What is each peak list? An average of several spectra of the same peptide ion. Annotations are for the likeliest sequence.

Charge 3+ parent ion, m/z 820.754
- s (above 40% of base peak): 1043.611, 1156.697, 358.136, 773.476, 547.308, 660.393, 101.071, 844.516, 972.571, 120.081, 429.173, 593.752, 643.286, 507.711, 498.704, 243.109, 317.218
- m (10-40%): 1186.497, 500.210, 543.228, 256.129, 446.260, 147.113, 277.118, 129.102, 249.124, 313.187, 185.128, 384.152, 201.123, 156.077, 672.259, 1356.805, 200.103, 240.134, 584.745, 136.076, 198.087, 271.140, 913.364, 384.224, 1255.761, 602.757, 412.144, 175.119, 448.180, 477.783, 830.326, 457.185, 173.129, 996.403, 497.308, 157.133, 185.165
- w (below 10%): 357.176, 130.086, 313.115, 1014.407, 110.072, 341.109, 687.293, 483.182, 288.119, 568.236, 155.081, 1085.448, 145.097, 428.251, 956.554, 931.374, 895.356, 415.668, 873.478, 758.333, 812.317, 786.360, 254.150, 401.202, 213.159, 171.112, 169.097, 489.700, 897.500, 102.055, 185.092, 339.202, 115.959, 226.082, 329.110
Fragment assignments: y10 (1043.611); y11 (1156.697); y7 (773.476); y5 (547.308); y6 (660.393); Imm-Q (101.071); y8 (844.516); y9 (972.571); y3 (317.218); y4 (446.260); y1 (147.113); y1-18 (129.102); internal-LAQ (313.187); y13 (1356.805); internal-AAG (200.103); internal-AQA (271.140); internal-LAQA (384.224); y12 (1255.761); b4-18 (412.144); y9-18^2+ (477.783); y1-17 (130.086); b3-18 (341.109); b5-18 (483.182); internal-TEG (288.119); y4-18 (428.251); internal-ITEG (401.202); a1 (102.055); b2-18 (226.082)
Putative peptide: [+58.0055]-ANDAAGDGTTTATVLAQAIITEGLK (confidence 0.99)
PTMs: carboxymethylation on the N-terminus | Calculated mass: 2459.2391 Da | Share of listed intensity explained: 45% | Protein: Chaperonin GroEL (groEL, P0A6F5) | Residues: 81-105 | Species: Escherichia coli

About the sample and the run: Organism(s): Escherichia coli. Spectra were acquired by HCD fragmentation.